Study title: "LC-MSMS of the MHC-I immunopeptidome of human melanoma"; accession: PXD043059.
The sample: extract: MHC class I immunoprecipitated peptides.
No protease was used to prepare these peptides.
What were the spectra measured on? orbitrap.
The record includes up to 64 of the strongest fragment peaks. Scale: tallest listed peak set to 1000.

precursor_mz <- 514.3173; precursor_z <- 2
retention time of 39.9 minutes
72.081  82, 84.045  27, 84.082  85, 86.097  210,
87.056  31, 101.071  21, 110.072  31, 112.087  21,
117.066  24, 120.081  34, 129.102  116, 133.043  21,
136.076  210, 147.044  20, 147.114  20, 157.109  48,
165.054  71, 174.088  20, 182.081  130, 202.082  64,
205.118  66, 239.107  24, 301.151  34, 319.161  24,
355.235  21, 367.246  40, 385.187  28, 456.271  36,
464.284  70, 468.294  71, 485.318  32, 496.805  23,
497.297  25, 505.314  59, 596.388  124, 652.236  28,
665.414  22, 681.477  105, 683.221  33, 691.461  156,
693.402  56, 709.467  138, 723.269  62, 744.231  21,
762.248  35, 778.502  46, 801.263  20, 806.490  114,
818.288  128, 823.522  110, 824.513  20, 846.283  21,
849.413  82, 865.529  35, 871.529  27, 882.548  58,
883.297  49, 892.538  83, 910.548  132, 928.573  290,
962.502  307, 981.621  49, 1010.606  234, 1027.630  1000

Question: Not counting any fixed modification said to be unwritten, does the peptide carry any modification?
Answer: Negative.

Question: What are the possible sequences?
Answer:
1) RPLTKINSV (99%)

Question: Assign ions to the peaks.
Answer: immonium V 72.08; immonium K-NH3 84.08; immonium L/I 86.10; immonium N 87.06; immonium R-NH3 112.09; y2 205.12; y3-H2O 301.15; y3 319.16; b6++ 355.24; b3 367.25; b4 468.29; parent-H2O++ 505.31; b5 596.39; a6 681.48; b6-H2O 691.46; b6 709.47; b7-NH3 806.49; b7 823.52; y8 871.53; a8 882.55; b8-H2O 892.54; b8 910.55; parent 1027.63

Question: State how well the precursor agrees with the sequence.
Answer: A theoretical m/z of 514.3166 puts the error at +1.4 ppm.

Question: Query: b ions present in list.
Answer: b3, b4, b5, b6, b7 and b8.

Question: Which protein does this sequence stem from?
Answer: Pleckstrin homology domain-containing family A member 5 (PLEKHA5, Q9HAU0), residues 336 to 344.

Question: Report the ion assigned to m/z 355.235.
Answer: m/z 355.235 is assigned as b6++, that is, the first 6 residues (RPLTKI), charge 2+.